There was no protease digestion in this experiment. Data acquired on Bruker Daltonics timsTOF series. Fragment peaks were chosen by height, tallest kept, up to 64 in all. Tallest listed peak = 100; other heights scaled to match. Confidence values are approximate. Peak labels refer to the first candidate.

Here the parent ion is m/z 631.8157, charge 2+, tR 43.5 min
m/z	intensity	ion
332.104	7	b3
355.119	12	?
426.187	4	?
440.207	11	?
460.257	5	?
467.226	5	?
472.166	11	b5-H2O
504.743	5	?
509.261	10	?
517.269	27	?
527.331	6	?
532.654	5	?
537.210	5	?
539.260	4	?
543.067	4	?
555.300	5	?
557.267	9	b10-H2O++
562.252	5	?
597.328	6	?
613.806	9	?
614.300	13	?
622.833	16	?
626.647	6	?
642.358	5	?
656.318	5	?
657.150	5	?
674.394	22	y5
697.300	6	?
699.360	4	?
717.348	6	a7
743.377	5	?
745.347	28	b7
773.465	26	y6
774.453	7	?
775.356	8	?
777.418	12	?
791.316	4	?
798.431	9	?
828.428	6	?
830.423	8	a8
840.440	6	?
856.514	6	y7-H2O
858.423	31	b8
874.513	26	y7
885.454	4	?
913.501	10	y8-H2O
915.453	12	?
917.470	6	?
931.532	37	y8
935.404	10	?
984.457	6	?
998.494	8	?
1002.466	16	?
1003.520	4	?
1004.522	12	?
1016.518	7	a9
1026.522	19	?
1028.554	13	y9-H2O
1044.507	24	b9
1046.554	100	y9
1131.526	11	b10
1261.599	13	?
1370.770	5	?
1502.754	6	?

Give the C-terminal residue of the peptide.
Residue: leucine or isoleucine (L/I).

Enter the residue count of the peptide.
Number of residues: 11.

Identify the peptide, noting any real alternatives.
SEDGTVRLWSL
Probability: 99%

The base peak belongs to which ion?
At m/z 1046.554 the ion is y9, which denotes the last 9 residues (DGTVRLWSL), charge 1+.

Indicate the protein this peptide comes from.
Transcription initiation factor TFIID subunit 5 (TAF5, Q15542), residues 562 to 572.

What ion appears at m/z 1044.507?
It is b9 at m/z 1044.507: the first 9 residues (SEDGTVRLW), charge 1+.

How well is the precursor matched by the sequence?
The computed m/z is 631.8224; the error is therefore -10.6 ppm.